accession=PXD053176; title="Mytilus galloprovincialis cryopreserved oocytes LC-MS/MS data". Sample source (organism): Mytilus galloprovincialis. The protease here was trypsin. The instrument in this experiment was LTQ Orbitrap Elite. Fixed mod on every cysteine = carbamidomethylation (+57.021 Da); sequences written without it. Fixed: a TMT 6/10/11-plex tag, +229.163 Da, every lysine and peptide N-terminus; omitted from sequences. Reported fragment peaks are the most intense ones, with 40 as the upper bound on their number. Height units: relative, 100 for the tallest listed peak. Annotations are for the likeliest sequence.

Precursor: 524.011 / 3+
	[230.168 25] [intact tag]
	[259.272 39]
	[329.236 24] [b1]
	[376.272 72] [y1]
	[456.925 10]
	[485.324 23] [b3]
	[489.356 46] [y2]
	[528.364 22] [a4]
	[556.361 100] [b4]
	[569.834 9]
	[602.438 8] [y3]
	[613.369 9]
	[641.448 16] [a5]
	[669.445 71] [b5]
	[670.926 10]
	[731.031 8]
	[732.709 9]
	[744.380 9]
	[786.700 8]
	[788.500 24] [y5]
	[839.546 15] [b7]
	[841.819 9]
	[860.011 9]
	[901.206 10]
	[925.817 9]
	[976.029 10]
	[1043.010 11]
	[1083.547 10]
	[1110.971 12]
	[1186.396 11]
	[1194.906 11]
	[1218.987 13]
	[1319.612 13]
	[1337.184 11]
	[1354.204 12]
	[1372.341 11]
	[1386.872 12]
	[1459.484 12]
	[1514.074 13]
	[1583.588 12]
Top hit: VVGAIIGELLK (99%)
Theoretical neutral mass: 1569.0271 Da | Explained intensity: 58% | Bonds covered: 9 of 10 | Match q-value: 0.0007 | Organism: Mytilus galloprovincialis | Measured neutral mass: 1569.011 Da | Order not shown by the fragments: V2-G3